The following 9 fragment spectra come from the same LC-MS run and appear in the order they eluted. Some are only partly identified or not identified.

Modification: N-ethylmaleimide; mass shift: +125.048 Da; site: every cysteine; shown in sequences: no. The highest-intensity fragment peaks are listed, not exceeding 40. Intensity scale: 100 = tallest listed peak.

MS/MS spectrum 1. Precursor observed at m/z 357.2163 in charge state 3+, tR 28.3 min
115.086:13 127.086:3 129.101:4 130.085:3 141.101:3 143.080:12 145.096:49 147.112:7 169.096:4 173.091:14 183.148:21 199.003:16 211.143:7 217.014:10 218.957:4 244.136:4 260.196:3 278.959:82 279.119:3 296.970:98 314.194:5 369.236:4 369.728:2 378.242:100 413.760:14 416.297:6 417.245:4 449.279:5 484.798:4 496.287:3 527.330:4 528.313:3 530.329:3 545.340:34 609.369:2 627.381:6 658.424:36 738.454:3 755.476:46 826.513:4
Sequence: TAAAPIERIK
Assignment confidence: 99%
PTMs: none
Formula: C47H84N14O14
Monoisotopic mass: 1068.6291 Da
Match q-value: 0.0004
Observed mass: 1068.627 Da
Peak labels: [(378.242, "y_6++"), (145.096, "a_2"), (755.476, "y_6"), (658.424, "y_5"), (545.340, "y_4"), (183.148, "int. PI-CO"), (413.760, "y_7++"), (173.091, "b_2"), (115.086, "int. AA-CO"), (143.080, "int. AA"), (147.112, "y_1"), (211.143, "int. PI"), (416.297, "y_3"), (449.279, "y_8++"), (826.513, "y_7"), (369.236, "y_6-H2O++"), (527.330, "y_4-H2O"), (484.798, "y_9++"), (129.101, "y_1-H2O"), (169.096, "int. AP"), (496.287, "int. PIER"), (260.196, "y_2"), (130.085, "y_1-NH3"), (141.101, "int. AP-CO"), (528.313, "y_4-NH3"), (738.454, "y_6-NH3"), (609.369, "int. PIERI"), (369.728, "y_6-NH3++")]

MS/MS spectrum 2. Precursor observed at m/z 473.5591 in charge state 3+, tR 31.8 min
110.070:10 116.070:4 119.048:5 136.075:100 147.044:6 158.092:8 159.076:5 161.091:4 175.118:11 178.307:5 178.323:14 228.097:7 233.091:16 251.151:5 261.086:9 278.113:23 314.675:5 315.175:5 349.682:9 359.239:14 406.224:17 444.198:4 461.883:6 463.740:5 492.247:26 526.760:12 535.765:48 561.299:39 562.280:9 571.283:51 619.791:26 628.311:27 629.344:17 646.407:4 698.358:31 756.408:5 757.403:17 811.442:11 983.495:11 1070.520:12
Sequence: YNASGDLHSDIAR
Assignment confidence: 50%
Also possible: YNASGDLHSDLAR - 50%
Mass alone cannot separate the I and L versions.
Observed mass: 1417.655 Da
Peak labels under the best match: [(136.075, "imm(Y)"), (571.283, "y_11++"), (535.765, "y_10++"), (561.299, "y_5"), (698.358, "y_6"), (628.311, "y_12++"), (619.791, "y_12-NH3++"), (492.247, "y_9++"), (278.113, "b_2"), (406.224, "y_7++"), (359.239, "y_3"), (526.760, "y_10-H2O++"), (1070.520, "y_10"), (175.118, "y_1"), (983.495, "y_9"), (811.442, "y_7"), (110.070, "imm(H)"), (261.086, "b_2-NH3"), (349.682, "y_6++"), (562.280, "y_11-H2O++"), (158.092, "y_1-NH3"), (159.076, "int. AS"), (251.151, "int. LH"), (463.740, "y_8++")]

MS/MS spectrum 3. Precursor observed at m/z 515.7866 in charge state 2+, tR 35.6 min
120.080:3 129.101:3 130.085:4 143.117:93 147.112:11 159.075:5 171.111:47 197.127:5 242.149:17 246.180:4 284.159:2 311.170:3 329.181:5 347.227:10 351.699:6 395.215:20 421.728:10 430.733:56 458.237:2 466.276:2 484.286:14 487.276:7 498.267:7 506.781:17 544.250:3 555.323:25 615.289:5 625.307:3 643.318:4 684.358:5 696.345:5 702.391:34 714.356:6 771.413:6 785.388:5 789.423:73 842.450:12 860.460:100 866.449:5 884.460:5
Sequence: GLASFAHTVK
Assignment confidence: 99%
PTMs: none
Formula: C47H75N13O13
Monoisotopic mass: 1029.5607 Da
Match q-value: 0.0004
Observed mass: 1029.559 Da
Peak labels: [(860.460, "y_8"), (143.117, "a_2"), (789.423, "y_7"), (430.733, "y_8++"), (171.111, "b_2"), (702.391, "y_6"), (555.323, "y_5"), (395.215, "y_7++"), (242.149, "b_3"), (506.781, "precursor-H2O++"), (484.286, "y_4"), (842.450, "y_8-H2O"), (147.112, "y_1"), (421.728, "y_8-H2O++"), (347.227, "y_3"), (487.276, "y_9++"), (351.699, "y_6++"), (771.413, "y_7-H2O"), (329.181, "b_4"), (159.075, "int. AS"), (785.388, "b_8"), (866.449, "b_9-H2O"), (884.460, "b_9"), (130.085, "y_1-NH3"), (246.180, "y_2"), (129.101, "y_1-H2O"), (120.080, "imm(F)"), (311.170, "b_4-H2O"), (466.276, "y_4-H2O"), (458.237, "b_5-H2O")]

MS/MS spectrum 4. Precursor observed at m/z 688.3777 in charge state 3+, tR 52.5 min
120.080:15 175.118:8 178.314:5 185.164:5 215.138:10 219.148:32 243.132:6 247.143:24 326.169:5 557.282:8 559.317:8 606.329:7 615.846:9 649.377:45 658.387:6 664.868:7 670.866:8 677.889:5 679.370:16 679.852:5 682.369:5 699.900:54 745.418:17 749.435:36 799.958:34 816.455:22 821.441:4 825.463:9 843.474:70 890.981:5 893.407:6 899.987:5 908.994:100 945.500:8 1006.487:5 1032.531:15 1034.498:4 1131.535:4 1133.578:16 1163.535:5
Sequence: FVMSTVTPPHPRPQLTVR
Assignment confidence: 90%
PTMs: none
Formula: C93H151N27O24S
Monoisotopic mass: 2062.1146 Da
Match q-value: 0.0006
Protein match: Uncharacterized protein (FGENESH: predicted gene_2.374, A0A0K3C6Q1)
Protein's organism: Rhodotorula toruloides
Observed mass: 2062.111 Da
Peak labels: [(908.994, "y_16++"), (843.474, "y_15++"), (699.900, "y_12++"), (649.377, "y_11++"), (749.435, "y_13++"), (799.958, "y_14++"), (219.148, "a_2"), (247.143, "b_2"), (120.080, "imm(F)"), (215.138, "int. LT"), (175.118, "y_1"), (606.329, "y_16+++"), (899.987, "y_16-H2O++"), (682.369, "precursor-H2O+++")]

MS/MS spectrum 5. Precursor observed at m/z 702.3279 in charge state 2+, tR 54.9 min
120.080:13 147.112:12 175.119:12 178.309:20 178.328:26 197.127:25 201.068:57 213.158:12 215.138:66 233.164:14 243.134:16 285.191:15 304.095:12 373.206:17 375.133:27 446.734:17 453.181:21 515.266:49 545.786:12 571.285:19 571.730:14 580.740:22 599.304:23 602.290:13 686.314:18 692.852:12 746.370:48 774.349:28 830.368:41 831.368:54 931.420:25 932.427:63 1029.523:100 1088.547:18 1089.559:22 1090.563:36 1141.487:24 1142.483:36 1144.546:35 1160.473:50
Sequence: AGMDPSVFPEPEK
Assignment confidence: 99%
PTMs: none
Formula: C62H94N14O21S
Monoisotopic mass: 1402.6439 Da
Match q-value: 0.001
Observed mass: 1402.641 Da
Peak labels: [(1029.523, "y_9"), (515.266, "y_9++"), (746.370, "y_6"), (1144.546, "y_10"), (375.133, "b_4"), (599.304, "y_5"), (373.206, "y_3"), (120.080, "imm(F)"), (304.095, "int. GMD"), (147.112, "y_1")]

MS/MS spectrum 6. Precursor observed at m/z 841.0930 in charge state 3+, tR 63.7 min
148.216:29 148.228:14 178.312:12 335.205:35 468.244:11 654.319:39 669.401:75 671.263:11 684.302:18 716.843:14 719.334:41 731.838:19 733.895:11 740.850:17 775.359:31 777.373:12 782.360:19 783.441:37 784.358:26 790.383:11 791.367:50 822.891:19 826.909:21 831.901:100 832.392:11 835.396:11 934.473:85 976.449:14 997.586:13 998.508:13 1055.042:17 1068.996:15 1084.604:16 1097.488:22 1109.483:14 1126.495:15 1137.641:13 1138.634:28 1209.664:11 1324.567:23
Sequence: WPELQPDGGETNLSTLNPPATRK
Assignment confidence: 90%
PTMs: none
Formula: C110H173N31O37
Monoisotopic mass: 2520.2609 Da
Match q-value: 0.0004
Observed mass: 2520.257 Da
Peak labels: [(934.473, "y_18++"), (669.401, "y_6"), (654.319, "b_5"), (783.441, "y_7"), (335.205, "y_6++"), (1324.567, "b_12"), (1055.042, "y_20++"), (1084.604, "y_10"), (1109.483, "b_10"), (997.586, "y_9"), (998.508, "y_19++"), (468.244, "int. PELQ")]

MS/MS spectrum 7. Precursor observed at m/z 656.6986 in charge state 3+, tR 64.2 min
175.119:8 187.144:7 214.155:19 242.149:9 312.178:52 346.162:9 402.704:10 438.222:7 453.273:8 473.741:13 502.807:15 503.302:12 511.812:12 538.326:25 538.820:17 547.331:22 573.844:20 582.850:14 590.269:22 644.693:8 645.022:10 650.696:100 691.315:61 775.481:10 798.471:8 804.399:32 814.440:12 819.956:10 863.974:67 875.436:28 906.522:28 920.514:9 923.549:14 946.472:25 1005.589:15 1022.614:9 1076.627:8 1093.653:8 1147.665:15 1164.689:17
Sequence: QIVVRPVMVAALTYDHR
Assignment confidence: 99%
PTMs: none
Formula: C88H146N26O23S
Monoisotopic mass: 1967.0775 Da
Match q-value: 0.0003
Protein match: dihydrolipoyllysine-residue succinyltransferase (AAT19DRAFT_12116, A0A2T0AFC5)
Protein's organism: Rhodotorula toruloides
Observed mass: 1967.074 Da
Peak labels: [(650.696, "precursor-H2O+++"), (863.974, "y_15++"), (691.315, "y_5"), (312.178, "y_2"), (804.399, "y_6"), (875.436, "y_7"), (906.522, "b_8-NH3"), (538.326, "b_10-H2O++"), (946.472, "y_8"), (590.269, "y_4"), (547.331, "b_10++"), (573.844, "b_11-H2O++"), (214.155, "a_2"), (1164.689, "b_11"), (538.820, "b_10-NH3++"), (1147.665, "b_11-NH3"), (1005.589, "b_9-NH3"), (502.807, "b_9-H2O++"), (923.549, "b_8"), (582.850, "b_11++"), (473.741, "y_8++"), (511.812, "b_9++"), (503.302, "b_9-NH3++"), (814.440, "y_14++"), (402.704, "y_6++"), (819.956, "b_15-H2O++"), (775.481, "b_7-NH3"), (1022.614, "b_9"), (242.149, "b_2"), (346.162, "y_5++"), (920.514, "y_16++"), (1093.653, "b_10"), (1076.627, "b_10-NH3"), (453.273, "b_8-H2O++"), (175.119, "y_1"), (438.222, "y_7++")]

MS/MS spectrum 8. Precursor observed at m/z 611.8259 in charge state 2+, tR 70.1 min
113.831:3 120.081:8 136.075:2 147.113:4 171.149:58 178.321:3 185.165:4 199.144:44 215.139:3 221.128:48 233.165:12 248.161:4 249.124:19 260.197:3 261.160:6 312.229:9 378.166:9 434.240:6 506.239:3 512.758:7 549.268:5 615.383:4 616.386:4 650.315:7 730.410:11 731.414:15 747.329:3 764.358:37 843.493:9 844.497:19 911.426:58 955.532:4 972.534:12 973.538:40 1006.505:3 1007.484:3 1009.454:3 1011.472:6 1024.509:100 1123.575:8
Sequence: VVLFNTDWTK
Assignment confidence: 99%
PTMs: none
Formula: C58H87N13O16
Monoisotopic mass: 1221.6394 Da
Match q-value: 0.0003
Observed mass: 1221.637 Da
Peak labels: [(1024.509, "y_8"), (171.149, "a_2"), (911.426, "y_7"), (199.144, "b_2"), (764.358, "y_6"), (233.165, "int. LF-CO"), (312.229, "b_3"), (1123.575, "y_9"), (120.081, "imm(F)"), (512.758, "y_8++"), (650.315, "y_5"), (434.240, "y_3"), (261.160, "int. LF"), (549.268, "y_4"), (147.113, "y_1"), (248.161, "y_2"), (747.329, "y_6-NH3"), (1007.484, "y_8-NH3"), (1006.505, "y_8-H2O")]

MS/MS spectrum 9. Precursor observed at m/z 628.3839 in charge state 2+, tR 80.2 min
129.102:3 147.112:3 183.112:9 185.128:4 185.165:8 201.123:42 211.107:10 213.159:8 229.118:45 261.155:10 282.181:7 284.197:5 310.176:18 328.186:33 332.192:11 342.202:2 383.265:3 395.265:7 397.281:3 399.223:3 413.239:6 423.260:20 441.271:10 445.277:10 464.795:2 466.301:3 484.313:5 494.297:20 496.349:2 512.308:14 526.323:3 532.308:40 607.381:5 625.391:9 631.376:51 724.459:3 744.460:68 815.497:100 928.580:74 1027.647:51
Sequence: EVVLALVSLANK
Assignment confidence: 99%
PTMs: none
Formula: C57H102N14O17
Monoisotopic mass: 1254.7547 Da
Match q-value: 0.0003
Observed mass: 1254.753 Da
Peak labels: [(815.497, "y_8"), (928.580, "y_9"), (744.460, "y_7"), (1027.647, "y_10"), (631.376, "y_6"), (229.118, "b_2"), (201.123, "a_2"), (532.308, "y_5"), (328.186, "b_3"), (494.297, "b_5-H2O"), (423.260, "b_4-H2O"), (310.176, "b_3-H2O"), (512.308, "b_5"), (332.192, "y_3"), (261.155, "y_2"), (211.107, "b_2-H2O"), (445.277, "y_4"), (441.271, "b_4"), (625.391, "b_6"), (213.159, "int. VL"), (185.165, "int. VL-CO"), (607.381, "b_6-H2O"), (284.197, "int. VLA"), (484.313, "a_5"), (185.128, "int. LA"), (129.102, "y_1-H2O"), (397.281, "int. VLAL"), (383.265, "int. VVLA"), (724.459, "b_7"), (147.112, "y_1"), (464.795, "y_9++")]

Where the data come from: Organisms in this study: Yarrowia lipolytica and Rhodotorula toruloides. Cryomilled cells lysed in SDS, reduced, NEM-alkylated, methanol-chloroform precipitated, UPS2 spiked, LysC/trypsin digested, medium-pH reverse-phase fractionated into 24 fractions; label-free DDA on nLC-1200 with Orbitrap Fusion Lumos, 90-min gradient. Sample details: strain: IFO0880; material: cells; method: label-free data-dependent acquisition, Orbitrap Fusion Lumos. Enzyme used for proteolysis: trypsin. Ions fragmented via HCD.